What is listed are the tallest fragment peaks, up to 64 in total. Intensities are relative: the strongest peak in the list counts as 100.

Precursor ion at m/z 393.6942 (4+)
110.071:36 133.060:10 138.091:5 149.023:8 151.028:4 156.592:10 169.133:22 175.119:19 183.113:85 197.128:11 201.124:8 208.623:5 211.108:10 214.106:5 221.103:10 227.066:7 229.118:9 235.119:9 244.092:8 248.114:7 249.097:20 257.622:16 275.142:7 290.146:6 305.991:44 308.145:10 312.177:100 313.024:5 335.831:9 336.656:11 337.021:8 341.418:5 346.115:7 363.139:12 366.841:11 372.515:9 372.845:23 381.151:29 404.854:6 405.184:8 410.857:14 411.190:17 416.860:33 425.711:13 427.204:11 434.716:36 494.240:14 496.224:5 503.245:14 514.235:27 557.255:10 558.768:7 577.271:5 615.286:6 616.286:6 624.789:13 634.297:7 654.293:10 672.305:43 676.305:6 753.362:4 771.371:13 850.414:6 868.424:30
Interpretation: [Gln->pyro-Glu]-QVLDQHPVGTSDHR
Confidence: very strong
Lower-ranked matches: nothing close
Chemical formula: C66H102N22O23 | Intensity explained: 71% | Taxon: Homo sapiens | Precursor neutral mass: 1570.748 Da
Fragment assignments:
  110.071 imm. H
  156.592 y2 2+
  169.133 int PV-CO
  175.119 y1
  183.113 a2
  197.128 int PV
  201.124 int LD-CO
  211.108 b2
  214.106 y3 2+
  229.118 int LD
  235.119 int HP
  244.092 int DQ
  257.622 y4 2+
  290.146 y8 3+
  308.145 y5 2+
  312.177 y2
  335.831 y9 3+
  336.656 y6 2+
  381.151 int DQH
  416.860 y11 3+
  425.711 y8-H2O 2+
  427.204 y3
  434.716 y8 2+
  494.240 y9-H2O 2+
  496.224 y4-H2O
  503.245 y9 2+
  514.235 y4
  557.255 int PVGTSD
  615.286 y5
  624.789 y11 2+
  654.293 y6-H2O
  672.305 y6
  753.362 y7-H2O
  771.371 y7
  850.414 y8-H2O
  868.424 y8

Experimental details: Species: Homo sapiens. Fragmentation mode: HCD.